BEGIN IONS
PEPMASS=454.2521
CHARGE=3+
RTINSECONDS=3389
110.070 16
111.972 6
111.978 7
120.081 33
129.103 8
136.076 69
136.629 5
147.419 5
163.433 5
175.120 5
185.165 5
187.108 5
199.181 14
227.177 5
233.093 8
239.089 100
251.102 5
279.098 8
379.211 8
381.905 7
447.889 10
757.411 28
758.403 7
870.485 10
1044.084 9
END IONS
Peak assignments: y1 at 175.120 | y7 at 757.411 | y7²⁺ at 379.211 | y8 at 870.485 | b2 at 279.098 | a2 at 251.102 | int. LI-CO at 199.181 | int. LI at 227.177 | imm H at 110.070 | imm F at 120.081 | imm Y at 136.076
Match: YDVLIGAFHLGR
ID confidence: 0.90
Other contenders: none
Formula: C64H97N17O16 | Precursor mass error: +3.3 ppm | Intensity explained: 52%

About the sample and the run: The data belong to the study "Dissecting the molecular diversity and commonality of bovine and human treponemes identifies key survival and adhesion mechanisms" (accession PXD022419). Sample conditions: organism: Treponema pedis; material: cell pellet. Proteins were cut into peptides with trypsin. What were the spectra measured on? Q Exactive.